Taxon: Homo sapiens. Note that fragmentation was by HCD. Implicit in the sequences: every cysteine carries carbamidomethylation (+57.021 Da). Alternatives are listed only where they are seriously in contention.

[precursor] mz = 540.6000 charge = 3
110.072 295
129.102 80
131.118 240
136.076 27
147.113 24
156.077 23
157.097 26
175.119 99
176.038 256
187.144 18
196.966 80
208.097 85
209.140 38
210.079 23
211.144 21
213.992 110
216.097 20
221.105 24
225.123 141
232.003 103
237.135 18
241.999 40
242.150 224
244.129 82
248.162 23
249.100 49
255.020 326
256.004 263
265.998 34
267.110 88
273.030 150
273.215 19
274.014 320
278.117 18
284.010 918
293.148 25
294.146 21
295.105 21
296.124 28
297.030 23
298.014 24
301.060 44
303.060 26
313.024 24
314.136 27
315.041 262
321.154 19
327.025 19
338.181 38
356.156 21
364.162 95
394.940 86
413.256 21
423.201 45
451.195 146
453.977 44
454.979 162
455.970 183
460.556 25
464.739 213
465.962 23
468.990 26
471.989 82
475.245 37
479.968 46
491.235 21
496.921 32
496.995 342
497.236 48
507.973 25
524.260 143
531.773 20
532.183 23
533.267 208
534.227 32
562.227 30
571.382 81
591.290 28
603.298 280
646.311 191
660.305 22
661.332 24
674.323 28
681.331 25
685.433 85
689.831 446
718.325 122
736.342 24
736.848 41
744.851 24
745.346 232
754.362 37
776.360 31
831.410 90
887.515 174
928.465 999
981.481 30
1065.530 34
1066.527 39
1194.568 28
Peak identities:
mz,ion
175.119,y1 +R
338.181,y2 +Y
475.245,y3 +H
603.298,y4 +Q
718.325,y5 +D
831.410,y6 +L
928.465,y7 +P
464.739,y7++
1065.530,y8 +H
533.267,y8++
1194.568,y9 +E
646.311,y10++ +P
689.831,y11++ +S
242.150,b2 +LQ
321.154,y2-NH3
524.260,y8-H2O++
744.851,y12-H2O++
745.346,y12-NH3++
225.123,b2-NH3
674.323,b6-H2O
296.124,SPE-H2O internal
314.136,SPE internal
364.162,PEH internal
451.195,SPEH internal
591.290,PLDQH internal
110.072,imm. H
136.076,imm. Y
1066.527,y8 isotope
First choice: LQSPEHPLDQHYR
Chance of being right: 0.90
PTMs: none
Calculated mass: 1618.7852 Da
Precursor error: -4.3 ppm
Intensity explained: 42%
Bond coverage: 11 of 12
Protein match: Poly [ADP-ribose] polymerase 2 (PARP2, Q9UGN5)
Species: Homo sapiens
Precursor neutral mass: 1618.778 Da
Residues the ladder does not order: L1-Q2